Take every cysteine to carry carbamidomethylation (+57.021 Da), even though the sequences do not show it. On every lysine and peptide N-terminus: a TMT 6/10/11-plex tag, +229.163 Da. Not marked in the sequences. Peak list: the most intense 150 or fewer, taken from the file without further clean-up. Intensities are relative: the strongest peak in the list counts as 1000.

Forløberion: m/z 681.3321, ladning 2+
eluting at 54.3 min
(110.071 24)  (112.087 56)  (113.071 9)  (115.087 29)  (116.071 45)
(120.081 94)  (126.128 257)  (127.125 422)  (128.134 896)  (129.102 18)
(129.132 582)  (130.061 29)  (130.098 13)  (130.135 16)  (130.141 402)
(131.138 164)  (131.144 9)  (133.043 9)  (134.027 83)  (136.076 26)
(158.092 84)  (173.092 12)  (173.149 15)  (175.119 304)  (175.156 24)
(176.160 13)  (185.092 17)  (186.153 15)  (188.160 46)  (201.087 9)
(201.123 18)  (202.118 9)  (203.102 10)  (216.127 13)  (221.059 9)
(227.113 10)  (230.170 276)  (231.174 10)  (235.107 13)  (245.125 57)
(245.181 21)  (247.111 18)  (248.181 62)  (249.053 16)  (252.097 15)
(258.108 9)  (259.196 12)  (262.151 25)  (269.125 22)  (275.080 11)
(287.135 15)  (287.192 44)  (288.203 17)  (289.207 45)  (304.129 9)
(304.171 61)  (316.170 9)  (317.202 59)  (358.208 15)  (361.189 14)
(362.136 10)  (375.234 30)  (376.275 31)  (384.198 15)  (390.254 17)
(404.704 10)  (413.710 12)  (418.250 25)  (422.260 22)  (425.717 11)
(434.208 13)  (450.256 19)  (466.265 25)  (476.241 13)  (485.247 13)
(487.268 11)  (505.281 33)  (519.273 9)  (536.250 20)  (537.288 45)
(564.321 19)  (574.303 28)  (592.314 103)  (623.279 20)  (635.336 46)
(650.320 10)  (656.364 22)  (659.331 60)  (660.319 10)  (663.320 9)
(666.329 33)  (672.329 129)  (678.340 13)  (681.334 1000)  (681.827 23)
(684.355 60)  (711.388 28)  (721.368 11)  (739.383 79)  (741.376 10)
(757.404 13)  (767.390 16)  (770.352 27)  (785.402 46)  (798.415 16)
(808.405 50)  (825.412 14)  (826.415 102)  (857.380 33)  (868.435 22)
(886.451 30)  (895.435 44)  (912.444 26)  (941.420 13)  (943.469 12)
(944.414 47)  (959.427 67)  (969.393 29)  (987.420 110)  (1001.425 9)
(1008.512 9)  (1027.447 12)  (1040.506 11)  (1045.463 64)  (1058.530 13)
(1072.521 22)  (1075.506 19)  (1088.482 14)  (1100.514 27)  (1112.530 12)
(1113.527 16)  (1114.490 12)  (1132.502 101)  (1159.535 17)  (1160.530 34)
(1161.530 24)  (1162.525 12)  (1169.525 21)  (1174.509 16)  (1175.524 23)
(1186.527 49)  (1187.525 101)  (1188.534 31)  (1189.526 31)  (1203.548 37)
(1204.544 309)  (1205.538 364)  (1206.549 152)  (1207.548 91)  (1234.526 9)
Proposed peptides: no confident match
Precursor neutral mass: 1360.650 Da

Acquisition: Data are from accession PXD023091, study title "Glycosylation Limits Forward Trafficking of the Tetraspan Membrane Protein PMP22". The sample comes from Homo sapiens. The sample: strain: HEK293; material: cell lysate; treatment: anti-myc co-immunoprecipitation (PMP22 bait); extract: anti-myc immunoprecipitate; method: TMT 6-plex, MudPIT LC-MS/MS. Digestion: trypsin. Spectra were acquired by HCD fragmentation.